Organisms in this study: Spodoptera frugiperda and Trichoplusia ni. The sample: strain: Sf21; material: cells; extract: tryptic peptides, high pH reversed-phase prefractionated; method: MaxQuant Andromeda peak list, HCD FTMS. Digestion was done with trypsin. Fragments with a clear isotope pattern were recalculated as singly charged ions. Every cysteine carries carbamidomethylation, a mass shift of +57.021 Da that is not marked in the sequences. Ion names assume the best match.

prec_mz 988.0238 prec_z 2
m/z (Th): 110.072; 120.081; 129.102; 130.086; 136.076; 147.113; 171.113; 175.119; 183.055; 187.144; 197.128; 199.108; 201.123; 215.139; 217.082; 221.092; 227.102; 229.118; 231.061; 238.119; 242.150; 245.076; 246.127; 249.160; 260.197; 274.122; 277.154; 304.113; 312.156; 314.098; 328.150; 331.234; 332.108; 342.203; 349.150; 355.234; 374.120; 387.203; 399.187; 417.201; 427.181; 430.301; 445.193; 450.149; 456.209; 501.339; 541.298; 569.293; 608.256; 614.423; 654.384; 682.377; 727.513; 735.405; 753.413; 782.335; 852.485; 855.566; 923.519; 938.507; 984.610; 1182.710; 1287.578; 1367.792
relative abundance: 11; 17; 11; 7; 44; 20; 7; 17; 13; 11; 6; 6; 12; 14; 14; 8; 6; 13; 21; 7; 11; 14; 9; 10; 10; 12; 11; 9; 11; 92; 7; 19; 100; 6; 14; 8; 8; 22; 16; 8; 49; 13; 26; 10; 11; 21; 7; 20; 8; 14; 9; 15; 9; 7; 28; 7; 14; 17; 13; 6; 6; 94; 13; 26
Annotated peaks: 129.10 y1-H2O, 130.09 y1-NH3, 136.08 immonium Y, 147.11 y1, 171.11 int(AV), 187.14 int(TL-CO), 197.13 int(TL-H2O), 199.11 int(PT), 215.14 int(TL), 217.08 int(DT), 221.09 int(YG), 231.06 b2, 242.15 int(GAL), 249.16 int(LY-CO), 260.20 y2, 277.15 int(LY), 304.11 a3, 314.10 b3-H2O, 328.15 int(PTE), 331.23 y3, 332.11 b3, 349.15 int(YGQ), 355.23 int(GALL), 417.20 a4, 427.18 b4-H2O, 430.30 y4, 445.19 b4, 456.21 int(QPTE), 501.34 y5, 569.29 int(PTEGAL), 608.26 b5, 614.42 y6, 727.51 y7, 855.57 y9, 984.61 y10, 1182.71 y12, 1367.79 y14
Rank 1: DDTLYGQPTEGALLAVALK (prob. 0.99)
Precursor error: +1.0 ppm
Explained intensity: 71%
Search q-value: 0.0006
Order not shown by the fragments: G6-Q7, P8-T9, G11-A12